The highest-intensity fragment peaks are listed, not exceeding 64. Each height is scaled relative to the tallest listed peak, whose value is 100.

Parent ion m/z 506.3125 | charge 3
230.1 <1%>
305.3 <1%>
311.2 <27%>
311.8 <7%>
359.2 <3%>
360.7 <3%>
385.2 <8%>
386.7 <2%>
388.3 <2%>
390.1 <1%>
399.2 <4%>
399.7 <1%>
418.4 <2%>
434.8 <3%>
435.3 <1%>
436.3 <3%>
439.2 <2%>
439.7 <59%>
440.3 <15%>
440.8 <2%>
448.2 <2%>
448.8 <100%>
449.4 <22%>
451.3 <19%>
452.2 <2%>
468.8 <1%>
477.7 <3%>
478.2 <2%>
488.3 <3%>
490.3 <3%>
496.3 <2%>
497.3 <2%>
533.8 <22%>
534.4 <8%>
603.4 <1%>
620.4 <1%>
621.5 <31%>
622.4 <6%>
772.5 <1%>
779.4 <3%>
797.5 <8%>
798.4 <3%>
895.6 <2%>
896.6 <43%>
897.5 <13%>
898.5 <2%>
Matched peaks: b(5)^2+ (448.8), b(5)-H2O^2+ (439.7), b(5) (896.6), y(3) (621.5), y(3)^2+ (311.2), b(7)^2+ (533.8), y(1) (451.3), b(5) 13C (897.5), b(4) (797.5), y(3) 13C (622.4), b(4)^2+ (399.2), b(4) 13C (798.4), y(2)-H2O (490.3), y(4)^2+ (360.7), b(4)-H2O (779.4), y(1) 13C (452.2)
Interpretation: (tmtpro)-IYDTVLGK(tmtpro) [99%]
Formula: C58[13C]14H119N11[15N]4O19 | Theoretical neutral mass: 1515.9158 Da | Precursor error: -0.1 ppm | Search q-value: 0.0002 | Taxon: Streptomyces formicae | Measured neutral mass: 1515.916 Da | Stretches of unproven order: I1-T4, L6-G7

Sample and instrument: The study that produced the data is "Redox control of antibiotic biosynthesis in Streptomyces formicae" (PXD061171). The sample originates from Streptomyces formicae. Recorded for this sample: material: whole-cell biomass; medium: SFM agar; time: 5 days growth. Proteins were digested with trypsin. Note that the data were acquired on Orbitrap Eclipse with CID fragmentation. Fragment tolerance: 0.5 m/z.